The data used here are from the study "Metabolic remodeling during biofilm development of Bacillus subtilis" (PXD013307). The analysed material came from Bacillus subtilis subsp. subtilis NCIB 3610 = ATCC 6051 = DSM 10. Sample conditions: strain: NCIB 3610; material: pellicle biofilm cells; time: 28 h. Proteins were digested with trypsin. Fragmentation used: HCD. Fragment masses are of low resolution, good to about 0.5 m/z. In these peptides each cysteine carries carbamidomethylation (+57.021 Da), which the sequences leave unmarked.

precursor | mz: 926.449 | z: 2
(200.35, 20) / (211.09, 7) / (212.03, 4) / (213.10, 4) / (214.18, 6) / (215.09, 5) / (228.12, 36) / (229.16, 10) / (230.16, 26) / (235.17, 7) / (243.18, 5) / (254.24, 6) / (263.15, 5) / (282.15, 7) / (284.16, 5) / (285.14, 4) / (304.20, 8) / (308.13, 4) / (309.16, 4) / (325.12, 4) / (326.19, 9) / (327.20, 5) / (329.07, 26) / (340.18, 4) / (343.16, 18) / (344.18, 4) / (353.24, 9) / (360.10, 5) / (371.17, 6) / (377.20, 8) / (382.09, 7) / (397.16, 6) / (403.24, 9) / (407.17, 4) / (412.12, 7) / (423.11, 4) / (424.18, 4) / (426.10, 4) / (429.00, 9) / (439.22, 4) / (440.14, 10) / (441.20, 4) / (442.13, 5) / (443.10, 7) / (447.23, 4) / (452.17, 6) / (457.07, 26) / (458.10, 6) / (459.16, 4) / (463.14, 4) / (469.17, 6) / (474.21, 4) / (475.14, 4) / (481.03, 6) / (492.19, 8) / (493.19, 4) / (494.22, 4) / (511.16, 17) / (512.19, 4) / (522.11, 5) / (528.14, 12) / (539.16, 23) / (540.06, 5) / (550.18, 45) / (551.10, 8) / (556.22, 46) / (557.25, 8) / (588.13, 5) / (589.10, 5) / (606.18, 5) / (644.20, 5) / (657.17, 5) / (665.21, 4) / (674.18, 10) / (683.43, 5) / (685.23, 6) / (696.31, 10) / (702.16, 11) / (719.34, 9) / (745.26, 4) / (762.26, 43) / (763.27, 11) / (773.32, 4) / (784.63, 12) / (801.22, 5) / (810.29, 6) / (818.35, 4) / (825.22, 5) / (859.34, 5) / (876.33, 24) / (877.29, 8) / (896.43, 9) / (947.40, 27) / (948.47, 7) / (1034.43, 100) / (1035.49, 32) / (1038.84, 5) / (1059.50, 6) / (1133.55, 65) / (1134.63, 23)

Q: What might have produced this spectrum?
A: NIDNVYVSANPDFVER (prob. 99%)

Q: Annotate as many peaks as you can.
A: y2 (304.20); y3 (403.24); y4 (550.18); y5 (665.21); y6 (762.26); y7 (876.33); y8 (947.40); y9 (1034.43); y10 (1133.55); b2 (228.12); b3 (343.16); b4 (457.07); b5 (556.22); b6 (719.34); b7 (818.35); y6-NH3 (745.26); y7-NH3 (859.34); b2-NH3 (211.09); b3-H2O (325.12); b3-NH3 (326.19); b4-H2O (439.22); b4-NH3 (440.14); b5-NH3 (539.16); b6-NH3 (702.16); a5 (528.14); b4 M+1 (458.10); b5-NH3 M+1 (540.06); y4 M+1 (551.10); b5 M+1 (557.25); y6 M+1 (763.27); y7 M+1 (877.29); y9 M+1 (1035.49); y10 M+1 (1134.63)

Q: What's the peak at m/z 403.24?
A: m/z 403.24 is labelled y3, which refers to the last 3 residues (VER), charge 1+.

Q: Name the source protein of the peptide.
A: Probable spore germination lipoprotein YhcN (yhcN, P54598), residues 141 to 156.

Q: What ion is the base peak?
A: The peak at m/z 1034.43 is the ion y9, which here means the last 9 residues (SANPDFVER), charge 1+.

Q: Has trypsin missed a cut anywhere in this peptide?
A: Zero missed sites.